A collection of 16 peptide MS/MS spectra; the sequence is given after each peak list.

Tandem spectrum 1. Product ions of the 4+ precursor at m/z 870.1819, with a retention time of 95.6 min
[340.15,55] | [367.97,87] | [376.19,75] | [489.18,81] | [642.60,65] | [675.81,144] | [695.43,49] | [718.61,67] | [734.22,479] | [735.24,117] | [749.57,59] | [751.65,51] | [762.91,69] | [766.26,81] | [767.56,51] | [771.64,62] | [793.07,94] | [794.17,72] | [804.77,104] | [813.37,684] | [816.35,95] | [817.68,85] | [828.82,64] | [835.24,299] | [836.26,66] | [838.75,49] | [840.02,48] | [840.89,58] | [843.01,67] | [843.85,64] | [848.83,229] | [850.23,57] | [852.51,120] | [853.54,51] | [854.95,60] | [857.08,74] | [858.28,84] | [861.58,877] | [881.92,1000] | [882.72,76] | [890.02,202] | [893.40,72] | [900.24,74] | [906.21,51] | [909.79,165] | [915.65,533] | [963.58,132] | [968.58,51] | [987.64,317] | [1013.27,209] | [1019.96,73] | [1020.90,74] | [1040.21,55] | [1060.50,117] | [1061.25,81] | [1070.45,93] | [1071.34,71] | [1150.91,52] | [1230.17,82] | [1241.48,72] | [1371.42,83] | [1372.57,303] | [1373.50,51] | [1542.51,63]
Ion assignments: 734.22 [y6] | 367.97 [y6(2+)] | 835.24 [y7] | 850.23 [y15(2+)] | 695.43 [b8(2+)] | 816.35 [b10(2+)] | 890.02 [b11(2+)] | 963.58 [b12(2+)] | 1013.27 [b13(2+)] | 1070.45 [b14(2+)] | 1150.91 [b15(2+)] | 1372.57 [b20(2+)] | 735.24 [y6 iso1] | 836.26 [y7 iso1]
Leading candidate: [+229.1629]-LEK[+229.1629]PNEGYLEFFVDC[+57.0215]SANATPEFEGR
Estimated probability: 99%
Molecular formula: C150[13C]8H235N35[15N]2O49S
Bonds covered: 9 of 25
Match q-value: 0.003

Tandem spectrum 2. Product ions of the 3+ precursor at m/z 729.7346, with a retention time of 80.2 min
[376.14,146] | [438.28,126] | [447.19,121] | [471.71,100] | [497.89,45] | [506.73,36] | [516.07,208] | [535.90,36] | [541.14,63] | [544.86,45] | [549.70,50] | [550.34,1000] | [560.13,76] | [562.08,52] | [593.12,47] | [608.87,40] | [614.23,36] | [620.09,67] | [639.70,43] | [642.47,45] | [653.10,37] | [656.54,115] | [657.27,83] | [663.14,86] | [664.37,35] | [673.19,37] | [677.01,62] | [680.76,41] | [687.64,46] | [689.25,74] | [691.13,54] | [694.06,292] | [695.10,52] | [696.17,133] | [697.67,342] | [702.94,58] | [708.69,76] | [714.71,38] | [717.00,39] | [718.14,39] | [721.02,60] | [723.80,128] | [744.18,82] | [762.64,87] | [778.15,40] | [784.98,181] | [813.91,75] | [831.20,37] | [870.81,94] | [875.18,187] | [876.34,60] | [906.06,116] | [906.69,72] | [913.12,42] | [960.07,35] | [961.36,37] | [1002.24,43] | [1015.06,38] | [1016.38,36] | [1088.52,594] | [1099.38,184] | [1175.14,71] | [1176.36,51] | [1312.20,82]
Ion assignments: 376.14 [y1] | 447.19 [y2] | 560.13 [y3] | 689.25 [y4] | 1099.38 [y8] | 550.34 [y8(2+)] | 744.18 [b6] | 831.20 [b7] | 1088.52 [b9] | 544.86 [b9(2+)] | 593.12 [b10(2+)] | 870.81 [b15(2+)] | 906.06 [b16(2+)] | 471.71 [b8-H2O(2+)] | 516.07 [a4] | 723.80 [precursor-H2O(3+)]
Leading candidate: [+229.1629]-AVGSSLSEQPPSEELAK[+229.1629]
Estimated probability: 99%
Molecular formula: C89[13C]8H161N21[15N]2O33
Bonds covered: 8 of 16
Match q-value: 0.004

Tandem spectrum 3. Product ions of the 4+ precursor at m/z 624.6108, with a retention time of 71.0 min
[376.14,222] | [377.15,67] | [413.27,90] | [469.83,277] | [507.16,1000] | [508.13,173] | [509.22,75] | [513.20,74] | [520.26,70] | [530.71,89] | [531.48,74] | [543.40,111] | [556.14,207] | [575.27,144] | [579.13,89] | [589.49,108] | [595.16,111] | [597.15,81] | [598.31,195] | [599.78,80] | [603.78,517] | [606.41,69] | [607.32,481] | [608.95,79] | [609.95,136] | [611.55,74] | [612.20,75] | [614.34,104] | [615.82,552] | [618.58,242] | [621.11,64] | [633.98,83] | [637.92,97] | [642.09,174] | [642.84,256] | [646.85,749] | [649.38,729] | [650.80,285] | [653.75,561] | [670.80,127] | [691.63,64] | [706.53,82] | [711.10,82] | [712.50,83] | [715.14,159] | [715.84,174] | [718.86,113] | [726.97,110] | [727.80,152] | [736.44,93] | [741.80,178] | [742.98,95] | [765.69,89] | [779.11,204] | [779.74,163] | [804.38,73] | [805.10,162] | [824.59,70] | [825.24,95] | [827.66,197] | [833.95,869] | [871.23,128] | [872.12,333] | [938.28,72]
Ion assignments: 376.14 [y1] | 614.34 [y3] | 607.32 [y8(2+)] | 650.80 [y9(2+)] | 779.74 [y11(2+)] | 642.09 [b10(2+) or y9-H2O(2+)] | 377.15 [y1 iso1]
Leading candidate: [+229.1629]-AILLANLQESQTQLEHTK[+229.1629]
Estimated probability: 99%
Molecular formula: C104[13C]8H189N27[15N]2O34
Bonds covered: 5 of 17
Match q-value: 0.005

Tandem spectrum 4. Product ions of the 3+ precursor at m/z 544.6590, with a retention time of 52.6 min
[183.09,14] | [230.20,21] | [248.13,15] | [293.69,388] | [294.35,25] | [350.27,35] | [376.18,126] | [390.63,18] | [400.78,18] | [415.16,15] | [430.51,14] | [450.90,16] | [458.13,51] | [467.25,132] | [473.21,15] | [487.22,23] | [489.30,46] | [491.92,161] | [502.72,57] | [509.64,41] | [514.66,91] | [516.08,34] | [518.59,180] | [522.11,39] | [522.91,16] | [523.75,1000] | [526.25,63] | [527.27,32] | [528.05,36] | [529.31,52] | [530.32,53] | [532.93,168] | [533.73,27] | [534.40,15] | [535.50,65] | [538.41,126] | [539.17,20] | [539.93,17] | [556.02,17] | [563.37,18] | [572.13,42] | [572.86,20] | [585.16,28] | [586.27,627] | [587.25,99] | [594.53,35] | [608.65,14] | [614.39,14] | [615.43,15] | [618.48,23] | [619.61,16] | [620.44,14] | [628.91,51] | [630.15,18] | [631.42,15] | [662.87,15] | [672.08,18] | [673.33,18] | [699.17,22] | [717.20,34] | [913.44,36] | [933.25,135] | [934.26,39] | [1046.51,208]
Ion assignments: 376.18 [y1] | 489.30 [y2] | 586.27 [y3] | 293.69 [y3(2+)] | 717.20 [b5] | 933.25 [b7] | 467.25 [b7(2+)] | 1046.51 [b8] | 523.75 [b8(2+)] | 628.91 [b10(2+)] | 514.66 [b8-H2O(2+)] | 587.25 [y3 iso1] | 934.26 [b7 iso1]
Leading candidate: [+229.1629]-TSTPTTDLPIK[+229.1629]
Estimated probability: 98%
Molecular formula: C67[13C]8H128N14[15N]2O23
Bonds covered: 5 of 10
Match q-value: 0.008

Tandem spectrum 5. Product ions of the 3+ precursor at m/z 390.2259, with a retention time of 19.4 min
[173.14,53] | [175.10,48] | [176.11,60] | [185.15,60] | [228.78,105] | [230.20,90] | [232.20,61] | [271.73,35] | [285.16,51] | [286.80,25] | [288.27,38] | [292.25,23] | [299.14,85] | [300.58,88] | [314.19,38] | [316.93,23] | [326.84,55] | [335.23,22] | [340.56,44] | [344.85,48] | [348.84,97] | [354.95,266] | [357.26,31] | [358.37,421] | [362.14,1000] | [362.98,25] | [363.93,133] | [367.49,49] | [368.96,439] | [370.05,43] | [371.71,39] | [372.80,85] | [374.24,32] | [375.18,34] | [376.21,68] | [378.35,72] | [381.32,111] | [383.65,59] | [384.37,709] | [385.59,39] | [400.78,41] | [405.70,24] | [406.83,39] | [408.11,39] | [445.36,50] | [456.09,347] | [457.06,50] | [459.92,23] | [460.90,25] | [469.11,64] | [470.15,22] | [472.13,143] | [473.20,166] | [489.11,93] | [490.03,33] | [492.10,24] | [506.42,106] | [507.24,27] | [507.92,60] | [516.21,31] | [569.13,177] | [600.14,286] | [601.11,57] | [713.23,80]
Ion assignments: 175.10 [y1] | 368.96 [y3] | 456.09 [y4] | 228.78 [y4(2+)] | 569.13 [y5] | 472.13 [b2] | 600.14 [b3] | 300.58 [b3(2+)] | 713.23 [b4] | 489.11 [b7-NH3(2+) or b7-H2O(2+)] | 384.37 [precursor-H2O(3+)] | 370.05 [y3 iso1] | 457.06 [y4 iso1] | 601.11 [b3 iso1]
Leading candidate: [+229.1629]-ELQLSHGR
Estimated probability: 99%
Molecular formula: C47[13C]4H86N15[15N]O15
Bonds covered: 5 of 7
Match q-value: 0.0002

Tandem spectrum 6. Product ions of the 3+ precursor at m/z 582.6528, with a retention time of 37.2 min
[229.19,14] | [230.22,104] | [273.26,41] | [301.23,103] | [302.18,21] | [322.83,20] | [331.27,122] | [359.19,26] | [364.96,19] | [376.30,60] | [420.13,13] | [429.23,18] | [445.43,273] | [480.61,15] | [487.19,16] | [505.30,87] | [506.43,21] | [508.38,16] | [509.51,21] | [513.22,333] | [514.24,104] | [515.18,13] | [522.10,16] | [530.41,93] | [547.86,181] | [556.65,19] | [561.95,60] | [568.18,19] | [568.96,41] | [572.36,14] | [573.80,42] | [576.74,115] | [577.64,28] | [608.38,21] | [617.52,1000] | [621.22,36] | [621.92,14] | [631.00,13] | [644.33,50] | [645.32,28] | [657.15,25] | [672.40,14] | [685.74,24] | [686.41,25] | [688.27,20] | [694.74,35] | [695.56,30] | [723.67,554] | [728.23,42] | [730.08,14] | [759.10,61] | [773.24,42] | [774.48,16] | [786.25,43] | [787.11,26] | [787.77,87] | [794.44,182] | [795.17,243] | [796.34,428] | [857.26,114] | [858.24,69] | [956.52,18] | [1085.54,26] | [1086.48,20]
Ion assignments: 376.30 [y1] | 505.30 [y2] | 331.27 [y3(2+)] | 445.43 [y5(2+)] | 573.80 [y8(2+)] | 617.52 [y9(2+)] | 723.67 [y11(2+)] | 301.23 [b1] | 513.22 [b3] | 728.23 [b6] | 857.26 [b7] | 956.52 [b8] | 1085.54 [b9] | 621.22 [b10(2+)] | 685.74 [b11(2+)] | 359.19 [y1-NH3] | 644.33 [y3-NH3] | 608.38 [y9-H2O(2+)] | 273.26 [a1] | 576.74 [precursor-H2O(3+)] | 506.43 [y2 iso1] | 514.24 [b3 iso1] | 645.32 [y3-NH3 iso1] | 858.24 [b7 iso1] | 1086.48 [b9 iso1]
Leading candidate: [+229.1629]-APDSGAEVEREK[+229.1629]
Estimated probability: 99%
Molecular formula: C68[13C]8H126N18[15N]2O26
Bonds covered: 9 of 11
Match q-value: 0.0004

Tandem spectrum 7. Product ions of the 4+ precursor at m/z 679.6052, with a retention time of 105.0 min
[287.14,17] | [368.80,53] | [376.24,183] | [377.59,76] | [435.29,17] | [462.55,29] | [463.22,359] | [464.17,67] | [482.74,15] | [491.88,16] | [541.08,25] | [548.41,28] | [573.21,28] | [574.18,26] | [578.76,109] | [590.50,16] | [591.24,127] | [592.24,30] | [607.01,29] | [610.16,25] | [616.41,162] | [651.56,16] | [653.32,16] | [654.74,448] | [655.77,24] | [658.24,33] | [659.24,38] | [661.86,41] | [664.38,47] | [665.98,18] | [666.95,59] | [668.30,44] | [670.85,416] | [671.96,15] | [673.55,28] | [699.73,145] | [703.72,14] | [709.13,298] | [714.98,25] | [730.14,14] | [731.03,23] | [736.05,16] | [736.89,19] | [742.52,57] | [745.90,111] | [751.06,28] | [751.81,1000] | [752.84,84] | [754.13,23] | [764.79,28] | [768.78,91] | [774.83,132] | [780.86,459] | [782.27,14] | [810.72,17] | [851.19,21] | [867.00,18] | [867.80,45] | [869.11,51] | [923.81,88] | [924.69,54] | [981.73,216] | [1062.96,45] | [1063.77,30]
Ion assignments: 376.24 [y1] | 463.22 [y2] | 591.24 [y3] | 377.59 [y4(2+)] | 548.41 [y7(2+)] | 731.03 [b10(2+)] | 578.76 [b12(3+)] | 923.81 [b13(2+)] | 616.41 [b13(3+)] | 981.73 [b14(2+)] | 654.74 [b14(3+)] | 1062.96 [b15(2+)] | 709.13 [b15(3+)] | 751.81 [b16(3+)] | 780.86 [b17(3+)] | 774.83 [b17-H2O(3+)] | 464.17 [y2 iso1] | 592.24 [y3 iso1]
Leading candidate: [+229.1629]-MLDENHHLIQC[+57.0215]ILDYQSK[+229.1629]
Estimated probability: 99%
Molecular formula: C113[13C]8H193N29[15N]2O35S2
Bonds covered: 8 of 17
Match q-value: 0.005

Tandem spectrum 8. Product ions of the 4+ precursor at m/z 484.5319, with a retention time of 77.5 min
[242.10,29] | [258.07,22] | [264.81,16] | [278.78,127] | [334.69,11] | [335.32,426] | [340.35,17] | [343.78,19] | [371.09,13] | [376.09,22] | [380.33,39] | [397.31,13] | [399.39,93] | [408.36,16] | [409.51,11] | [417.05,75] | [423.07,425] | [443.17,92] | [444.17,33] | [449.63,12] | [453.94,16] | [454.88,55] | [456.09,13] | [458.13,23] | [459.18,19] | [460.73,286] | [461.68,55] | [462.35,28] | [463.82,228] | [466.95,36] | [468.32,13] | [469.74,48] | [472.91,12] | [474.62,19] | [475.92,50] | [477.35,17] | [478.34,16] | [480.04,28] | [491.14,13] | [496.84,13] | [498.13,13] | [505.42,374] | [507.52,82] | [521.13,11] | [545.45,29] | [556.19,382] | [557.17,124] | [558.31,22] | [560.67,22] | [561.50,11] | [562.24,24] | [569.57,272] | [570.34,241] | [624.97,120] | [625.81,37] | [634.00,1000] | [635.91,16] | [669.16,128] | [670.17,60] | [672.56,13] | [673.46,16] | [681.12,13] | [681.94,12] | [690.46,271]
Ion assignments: 376.09 [y1] | 505.42 [y6(2+)] | 569.57 [y7(2+)] | 634.00 [y8(2+)] | 423.07 [y8(3+)] | 690.46 [y9(2+)] | 460.73 [y9(3+)] | 443.17 [b2] | 556.19 [b3] | 278.78 [b3(2+)] | 669.16 [b4] | 335.32 [b4(2+)] | 399.39 [b5(2+)] | 463.82 [b6(2+)] | 507.52 [b7(2+)] | 444.17 [b2 iso1] | 557.17 [b3 iso1] | 670.17 [b4 iso1]
Leading candidate: [+229.1629]-NVLIQESENFRK[+229.1629]
Estimated probability: 99%
Molecular formula: C80[13C]8H145N21[15N]2O25
Bonds covered: 7 of 11
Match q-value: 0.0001

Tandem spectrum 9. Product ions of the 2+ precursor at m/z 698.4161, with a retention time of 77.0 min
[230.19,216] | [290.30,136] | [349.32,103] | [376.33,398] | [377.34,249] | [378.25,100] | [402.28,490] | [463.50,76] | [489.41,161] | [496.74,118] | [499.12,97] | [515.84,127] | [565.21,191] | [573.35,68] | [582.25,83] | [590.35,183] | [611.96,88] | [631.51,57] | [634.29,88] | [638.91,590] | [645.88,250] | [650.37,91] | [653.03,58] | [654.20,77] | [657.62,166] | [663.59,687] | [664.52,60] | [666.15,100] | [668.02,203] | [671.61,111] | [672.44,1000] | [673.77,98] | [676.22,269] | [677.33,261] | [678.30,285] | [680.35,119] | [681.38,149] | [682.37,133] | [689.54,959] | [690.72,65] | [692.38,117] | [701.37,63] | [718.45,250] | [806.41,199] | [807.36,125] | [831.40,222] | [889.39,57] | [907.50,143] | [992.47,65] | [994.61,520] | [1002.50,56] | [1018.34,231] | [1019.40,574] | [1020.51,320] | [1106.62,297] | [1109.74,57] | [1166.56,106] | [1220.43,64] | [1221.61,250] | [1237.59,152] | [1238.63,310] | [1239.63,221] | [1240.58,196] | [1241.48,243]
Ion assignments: 376.33 [y1] | 489.41 [y2] | 590.35 [y3] | 718.45 [y4] | 831.40 [y5] | 994.61 [y6] | 1109.74 [y7] | 402.28 [b2] | 565.21 [b3] | 678.30 [b4] | 806.41 [b5] | 907.50 [b6] | 573.35 [y3-NH3] | 701.37 [y4-NH3] | 889.39 [b6-H2O] | 1002.50 [b7-H2O] | 650.37 [a4] | 992.47 [a7] | 689.54 [precursor-H2O(2+)] | 807.36 [b5 iso1]
Leading candidate: [+229.1629]-GDYIQTLK[+229.1629]
Estimated probability: 99%
Molecular formula: C58[13C]8H108N12[15N]2O18
Bonds covered: 7 of 7
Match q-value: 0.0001

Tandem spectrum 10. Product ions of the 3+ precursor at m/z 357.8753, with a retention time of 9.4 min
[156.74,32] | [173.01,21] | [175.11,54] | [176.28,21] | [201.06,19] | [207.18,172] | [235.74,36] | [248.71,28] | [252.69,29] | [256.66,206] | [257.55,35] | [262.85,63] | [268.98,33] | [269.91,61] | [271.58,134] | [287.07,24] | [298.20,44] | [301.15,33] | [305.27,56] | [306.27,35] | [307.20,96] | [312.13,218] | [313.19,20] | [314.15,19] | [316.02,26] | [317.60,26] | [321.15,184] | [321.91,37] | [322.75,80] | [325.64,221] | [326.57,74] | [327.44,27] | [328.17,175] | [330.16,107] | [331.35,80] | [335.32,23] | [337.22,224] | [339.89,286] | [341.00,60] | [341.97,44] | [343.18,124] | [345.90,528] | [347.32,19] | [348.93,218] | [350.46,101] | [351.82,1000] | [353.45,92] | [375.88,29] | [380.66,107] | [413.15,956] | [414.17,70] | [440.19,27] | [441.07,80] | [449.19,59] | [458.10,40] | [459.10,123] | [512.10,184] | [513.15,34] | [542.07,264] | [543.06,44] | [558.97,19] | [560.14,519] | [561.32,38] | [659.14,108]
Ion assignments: 175.11 [y1] | 312.13 [y2] | 413.15 [y3] | 207.18 [y3(2+)] | 512.10 [y4] | 256.66 [y4(2+)] | 307.20 [y5(2+)] | 287.07 [b1] | 459.10 [b3] | 560.14 [b4] | 659.14 [b5] | 380.66 [b6(2+)] | 441.07 [b3-H2O] | 271.58 [b4-H2O(2+)] | 321.15 [b5-H2O(2+)] | 330.16 [b5(2+) or a2] | 351.82 [precursor-H2O(3+)] | 414.17 [y3 iso1] | 513.15 [y4 iso1] | 561.32 [b4 iso1]
Leading candidate: [+229.1629]-GATTVTHR
Estimated probability: 99%
Molecular formula: C42[13C]4H79N14[15N]O14
Bonds covered: 6 of 7
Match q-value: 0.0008

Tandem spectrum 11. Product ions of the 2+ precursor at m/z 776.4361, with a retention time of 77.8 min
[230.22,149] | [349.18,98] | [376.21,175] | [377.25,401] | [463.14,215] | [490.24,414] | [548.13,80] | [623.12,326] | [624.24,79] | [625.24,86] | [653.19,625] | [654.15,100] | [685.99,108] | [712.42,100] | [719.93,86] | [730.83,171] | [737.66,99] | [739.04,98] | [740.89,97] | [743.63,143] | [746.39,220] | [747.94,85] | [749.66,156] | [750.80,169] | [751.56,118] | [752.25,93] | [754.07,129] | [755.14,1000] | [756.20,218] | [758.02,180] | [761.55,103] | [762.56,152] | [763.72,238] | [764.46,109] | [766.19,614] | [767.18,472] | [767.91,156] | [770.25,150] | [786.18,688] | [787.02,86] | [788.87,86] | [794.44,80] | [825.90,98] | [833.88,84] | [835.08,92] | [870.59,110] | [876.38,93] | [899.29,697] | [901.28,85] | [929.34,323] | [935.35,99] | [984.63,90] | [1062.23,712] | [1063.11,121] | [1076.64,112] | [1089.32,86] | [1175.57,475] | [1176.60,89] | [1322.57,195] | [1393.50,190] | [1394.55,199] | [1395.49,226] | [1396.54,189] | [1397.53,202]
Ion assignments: 376.21 [y1] | 463.14 [y2] | 623.12 [y3] | 786.18 [y4] | 899.29 [y5] | 1062.23 [y6] | 1175.57 [y7] | 377.25 [b1] | 490.24 [b2] | 653.19 [b3] | 766.19 [b4] | 929.34 [b5] | 1089.32 [b6] | 349.18 [a1] | 625.24 [a3] | 624.24 [y3 iso1] | 654.15 [b3 iso1] | 787.02 [y4 iso1] | 1063.11 [y6 iso1] | 1176.60 [y7 iso1]
Leading candidate: [+229.1629]-FLYLYC[+57.0215]SK[+229.1629]
Estimated probability: 99%
Molecular formula: C69[13C]8H116N12[15N]2O17S
Bonds covered: 7 of 7
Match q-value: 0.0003

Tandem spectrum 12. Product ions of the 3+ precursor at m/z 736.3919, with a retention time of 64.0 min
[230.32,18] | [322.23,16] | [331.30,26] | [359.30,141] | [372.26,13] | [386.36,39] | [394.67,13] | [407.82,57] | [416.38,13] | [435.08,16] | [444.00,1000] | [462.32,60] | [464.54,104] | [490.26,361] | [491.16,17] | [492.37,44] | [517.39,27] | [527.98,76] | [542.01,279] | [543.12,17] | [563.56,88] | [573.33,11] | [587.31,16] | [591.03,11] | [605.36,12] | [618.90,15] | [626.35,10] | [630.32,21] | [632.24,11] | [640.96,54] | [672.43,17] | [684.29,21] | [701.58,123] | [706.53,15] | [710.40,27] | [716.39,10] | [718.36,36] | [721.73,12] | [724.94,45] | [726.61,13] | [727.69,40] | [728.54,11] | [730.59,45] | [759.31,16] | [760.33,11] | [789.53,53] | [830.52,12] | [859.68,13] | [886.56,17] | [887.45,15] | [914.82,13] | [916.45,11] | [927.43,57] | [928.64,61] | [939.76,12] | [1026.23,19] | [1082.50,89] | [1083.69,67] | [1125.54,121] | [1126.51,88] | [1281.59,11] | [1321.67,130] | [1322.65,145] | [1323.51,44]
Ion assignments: 517.39 [y5] | 630.32 [y6] | 927.43 [y9] | 464.54 [y9(2+)] | 1125.54 [y11] | 563.56 [y11(2+)] | 1321.67 [y13] | 444.00 [b6(2+)] | 492.37 [b7(2+)] | 1082.50 [b8] | 542.01 [b8(2+)] | 640.96 [b10(2+)] | 724.94 [b12(2+)] | 789.53 [b13(2+)] | 730.59 [precursor-H2O(3+)] | 1083.69 [b8 iso1] | 1126.51 [y11 iso1]
Leading candidate: [+229.1629]-RAGEQDPVPTPAELTSPGR
Estimated probability: 99%
Molecular formula: C91[13C]4H156N27[15N]O32
Bonds covered: 7 of 18
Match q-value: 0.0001

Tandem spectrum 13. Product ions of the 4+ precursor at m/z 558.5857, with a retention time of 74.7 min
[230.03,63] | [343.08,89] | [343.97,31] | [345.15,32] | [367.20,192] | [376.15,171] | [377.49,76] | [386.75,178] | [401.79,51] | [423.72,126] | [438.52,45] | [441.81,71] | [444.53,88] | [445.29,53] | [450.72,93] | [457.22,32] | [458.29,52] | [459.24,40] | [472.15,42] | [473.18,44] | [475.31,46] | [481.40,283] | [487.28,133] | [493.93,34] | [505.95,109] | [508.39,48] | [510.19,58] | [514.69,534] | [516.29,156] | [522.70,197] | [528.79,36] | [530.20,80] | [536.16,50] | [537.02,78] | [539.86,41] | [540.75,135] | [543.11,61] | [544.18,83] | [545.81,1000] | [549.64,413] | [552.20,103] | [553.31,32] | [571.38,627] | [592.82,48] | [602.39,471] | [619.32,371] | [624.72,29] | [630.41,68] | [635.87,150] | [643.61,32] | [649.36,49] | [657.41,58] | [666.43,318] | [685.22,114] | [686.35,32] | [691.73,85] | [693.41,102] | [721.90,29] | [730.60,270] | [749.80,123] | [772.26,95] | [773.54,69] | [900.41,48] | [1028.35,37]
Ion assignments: 376.15 [y1] | 367.20 [y2(2+)] | 423.72 [y3(2+)] | 545.81 [y5(2+)] | 602.39 [y6(2+)] | 666.43 [y7(2+)] | 444.53 [y7(3+)] | 730.60 [y8(2+)] | 487.28 [y8(3+)] | 516.29 [y9(3+)] | 685.22 [b4] | 343.08 [b4(2+)] | 772.26 [b5] | 386.75 [b5(2+)] | 900.41 [b6] | 450.72 [b6(2+)] | 1028.35 [b7] | 514.69 [b7(2+)] | 571.38 [b8(2+)] | 635.87 [b9(2+)] | 693.41 [b10(2+)] | 749.80 [b11(2+)] | 544.18 [a3] | 481.40 [y4(2+) or y8-H2O(3+)] | 686.35 [b4 iso1]
Leading candidate: [+229.1629]-VDQLSQQLEDLK[+229.1629]K[+229.1629]
Estimated probability: 99%
Molecular formula: C90[13C]12H174N21[15N]3O30
Bonds covered: 9 of 12
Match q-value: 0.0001

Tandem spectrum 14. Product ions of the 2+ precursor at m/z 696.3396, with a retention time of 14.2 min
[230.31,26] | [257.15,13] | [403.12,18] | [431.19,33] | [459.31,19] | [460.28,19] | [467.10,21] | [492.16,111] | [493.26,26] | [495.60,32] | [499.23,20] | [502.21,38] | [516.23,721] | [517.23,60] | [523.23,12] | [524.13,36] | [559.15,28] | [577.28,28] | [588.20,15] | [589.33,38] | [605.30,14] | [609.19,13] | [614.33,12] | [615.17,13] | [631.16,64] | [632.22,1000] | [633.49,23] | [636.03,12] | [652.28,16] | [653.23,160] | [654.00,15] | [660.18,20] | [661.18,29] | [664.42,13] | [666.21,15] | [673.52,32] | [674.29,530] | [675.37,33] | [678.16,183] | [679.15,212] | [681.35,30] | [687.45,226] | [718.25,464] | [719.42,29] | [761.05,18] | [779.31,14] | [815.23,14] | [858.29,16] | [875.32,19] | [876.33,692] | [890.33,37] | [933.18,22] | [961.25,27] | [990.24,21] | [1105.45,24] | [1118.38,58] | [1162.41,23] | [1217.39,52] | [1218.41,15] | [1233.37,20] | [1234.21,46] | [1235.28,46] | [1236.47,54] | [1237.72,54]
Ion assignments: 516.23 [y5] | 631.16 [y6] | 718.25 [y7] | 890.33 [y9] | 961.25 [y10] | 1105.45 [y12] | 431.19 [b3] | 502.21 [b4] | 559.15 [b5] | 674.29 [b6] | 876.33 [b8] | 990.24 [b10] | 1118.38 [b11] | 1217.39 [b12] | 858.29 [b8-H2O] | 687.45 [precursor-H2O(2+)] | 517.23 [y5 iso1] | 675.37 [b6 iso1] | 719.42 [y7 iso1] | 1218.41 [b12 iso1]
Leading candidate: [+229.1629]-GGSAGDSDGGQVR
Estimated probability: 99%
Molecular formula: C51[13C]4H91N18[15N]O23
Bonds covered: 10 of 12
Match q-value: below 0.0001

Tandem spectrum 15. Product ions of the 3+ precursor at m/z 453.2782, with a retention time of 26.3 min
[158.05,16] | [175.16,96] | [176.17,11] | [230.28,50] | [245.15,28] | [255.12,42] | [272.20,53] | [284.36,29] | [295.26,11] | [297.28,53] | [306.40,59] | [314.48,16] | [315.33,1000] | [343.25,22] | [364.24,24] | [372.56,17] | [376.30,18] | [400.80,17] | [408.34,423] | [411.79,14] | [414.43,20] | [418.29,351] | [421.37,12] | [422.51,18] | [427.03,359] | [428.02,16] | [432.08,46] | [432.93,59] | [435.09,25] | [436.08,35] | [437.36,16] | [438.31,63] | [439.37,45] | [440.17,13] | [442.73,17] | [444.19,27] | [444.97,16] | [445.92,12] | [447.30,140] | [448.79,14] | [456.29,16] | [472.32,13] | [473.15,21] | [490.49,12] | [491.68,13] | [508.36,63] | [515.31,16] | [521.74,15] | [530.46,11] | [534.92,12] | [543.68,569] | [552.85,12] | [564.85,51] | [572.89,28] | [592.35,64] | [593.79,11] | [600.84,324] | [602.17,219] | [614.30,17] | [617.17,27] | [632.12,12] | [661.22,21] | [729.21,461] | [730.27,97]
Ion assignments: 175.16 [y1] | 272.20 [y2] | 408.34 [y5(2+)] | 508.36 [y7(2+)] | 343.25 [b1] | 729.21 [b5] | 543.68 [b6(2+)] | 592.35 [b7(2+)] | 315.33 [a1] | 447.30 [precursor-H2O(3+)] | 730.27 [b5 iso1]
Leading candidate: [+229.1629]-LAEADK[+229.1629]PR
Estimated probability: 99%
Molecular formula: C54[13C]8H106N14[15N]2O17
Bonds covered: 5 of 7
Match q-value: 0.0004

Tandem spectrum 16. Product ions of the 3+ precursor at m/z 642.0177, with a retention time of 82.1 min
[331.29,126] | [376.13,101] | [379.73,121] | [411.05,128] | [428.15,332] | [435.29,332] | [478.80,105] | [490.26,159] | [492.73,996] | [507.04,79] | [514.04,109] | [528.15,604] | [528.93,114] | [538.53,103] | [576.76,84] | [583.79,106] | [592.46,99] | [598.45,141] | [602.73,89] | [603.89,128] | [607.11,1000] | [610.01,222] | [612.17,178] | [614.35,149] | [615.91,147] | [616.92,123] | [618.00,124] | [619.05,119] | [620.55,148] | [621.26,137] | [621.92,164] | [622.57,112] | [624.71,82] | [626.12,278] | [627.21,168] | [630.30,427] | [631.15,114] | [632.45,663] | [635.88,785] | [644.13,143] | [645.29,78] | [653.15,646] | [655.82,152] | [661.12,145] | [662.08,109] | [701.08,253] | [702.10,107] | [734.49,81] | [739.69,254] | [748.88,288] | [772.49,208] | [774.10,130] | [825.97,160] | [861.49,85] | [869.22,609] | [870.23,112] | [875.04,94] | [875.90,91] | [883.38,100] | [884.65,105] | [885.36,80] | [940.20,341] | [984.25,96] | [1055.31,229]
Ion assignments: 428.15 [y4] | 701.08 [y6] | 869.22 [y8] | 435.29 [y8(2+)] | 940.20 [y9] | 583.79 [y11(2+)] | 632.45 [y12(2+)] | 661.12 [b3] | 379.73 [b4(2+)] | 984.25 [b6] | 492.73 [b6(2+)] | 1055.31 [b7] | 528.15 [b7(2+)] | 576.76 [b8(2+)] | 612.17 [b9(2+)] | 655.82 [b10(2+)] | 748.88 [b11(2+)] | 825.97 [b13(2+)] | 411.05 [y4-NH3] | 644.13 [b3-NH3] | 635.88 [precursor-H2O(3+)] | 645.29 [b3-NH3 iso1] | 702.10 [y6 iso1] | 870.23 [y8 iso1]
Leading candidate: [+229.1629]-RFQPPEAPASWPGVR
Estimated probability: 99%
Molecular formula: C86[13C]4H135N24[15N]O22
Bonds covered: 9 of 14
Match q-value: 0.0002

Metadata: The sample under study is from Mus musculus. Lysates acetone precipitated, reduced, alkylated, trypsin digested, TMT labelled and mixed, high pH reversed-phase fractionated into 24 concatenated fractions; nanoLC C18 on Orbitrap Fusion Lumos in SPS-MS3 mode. Enzyme: trypsin. Note that fragmentation was by CID. The fragment scans are low resolution (about ±0.5 m/z).